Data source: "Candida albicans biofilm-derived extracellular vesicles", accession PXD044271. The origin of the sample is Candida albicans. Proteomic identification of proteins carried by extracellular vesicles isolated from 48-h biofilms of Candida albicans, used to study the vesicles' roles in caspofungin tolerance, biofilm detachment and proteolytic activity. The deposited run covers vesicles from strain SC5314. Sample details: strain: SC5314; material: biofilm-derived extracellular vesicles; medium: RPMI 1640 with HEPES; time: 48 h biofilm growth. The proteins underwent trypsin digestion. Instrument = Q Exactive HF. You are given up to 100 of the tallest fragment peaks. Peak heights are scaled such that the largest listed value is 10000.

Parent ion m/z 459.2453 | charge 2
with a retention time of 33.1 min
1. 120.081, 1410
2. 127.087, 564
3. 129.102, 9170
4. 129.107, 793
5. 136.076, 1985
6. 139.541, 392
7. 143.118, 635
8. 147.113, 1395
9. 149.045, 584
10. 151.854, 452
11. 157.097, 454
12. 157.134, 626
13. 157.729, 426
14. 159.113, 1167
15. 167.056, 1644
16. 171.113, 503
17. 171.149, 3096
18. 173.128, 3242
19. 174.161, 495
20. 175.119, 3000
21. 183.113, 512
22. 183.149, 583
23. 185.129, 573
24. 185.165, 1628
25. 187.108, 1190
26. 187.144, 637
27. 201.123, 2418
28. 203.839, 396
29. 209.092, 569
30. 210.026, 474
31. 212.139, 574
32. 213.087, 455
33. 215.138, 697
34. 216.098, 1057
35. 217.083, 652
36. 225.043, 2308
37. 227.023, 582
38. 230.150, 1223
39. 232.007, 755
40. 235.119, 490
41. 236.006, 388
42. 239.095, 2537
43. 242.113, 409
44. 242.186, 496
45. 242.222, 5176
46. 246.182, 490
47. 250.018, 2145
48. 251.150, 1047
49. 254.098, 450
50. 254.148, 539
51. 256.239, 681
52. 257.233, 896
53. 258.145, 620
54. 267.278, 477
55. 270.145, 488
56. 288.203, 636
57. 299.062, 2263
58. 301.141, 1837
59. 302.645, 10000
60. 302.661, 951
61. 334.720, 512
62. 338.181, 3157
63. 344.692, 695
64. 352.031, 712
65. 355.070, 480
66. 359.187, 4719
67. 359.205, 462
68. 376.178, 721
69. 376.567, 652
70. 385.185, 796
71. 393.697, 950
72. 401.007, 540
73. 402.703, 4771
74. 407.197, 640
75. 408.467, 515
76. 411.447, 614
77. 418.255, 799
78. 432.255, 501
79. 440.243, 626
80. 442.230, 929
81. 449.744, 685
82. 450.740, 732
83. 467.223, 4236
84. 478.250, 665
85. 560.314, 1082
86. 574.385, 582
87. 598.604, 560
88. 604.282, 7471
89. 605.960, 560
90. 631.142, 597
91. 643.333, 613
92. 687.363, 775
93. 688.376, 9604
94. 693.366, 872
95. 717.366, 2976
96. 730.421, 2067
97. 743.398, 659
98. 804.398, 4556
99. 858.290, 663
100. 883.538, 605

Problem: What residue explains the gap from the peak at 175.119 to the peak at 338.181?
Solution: It works out to 163.062, which fits tyrosine (Y) (residue mass 163.063).

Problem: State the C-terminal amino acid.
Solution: Arginine (R).

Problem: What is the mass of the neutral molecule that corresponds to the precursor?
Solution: Applying (m/z − 1.00728) × 2 yields 916.476 Da.

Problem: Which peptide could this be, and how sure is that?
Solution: LSLHEYR (prob. 99%)

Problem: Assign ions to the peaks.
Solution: 136.076 imm. Y, 173.128 a2, 175.119 y1, 183.113 b2-H2O, 201.123 b2, 302.645 y4++, 338.181 y2, 359.187 y5++, 393.697 y6-H2O++, 402.703 y6++, 467.223 y3, 604.282 y4, 717.366 y5, 804.398 y6

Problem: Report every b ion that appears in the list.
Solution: b2.

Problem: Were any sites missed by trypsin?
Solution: It has none.

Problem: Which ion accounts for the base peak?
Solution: m/z 302.645 represents y4++, namely the last 4 residues (HEYR), charge 2+.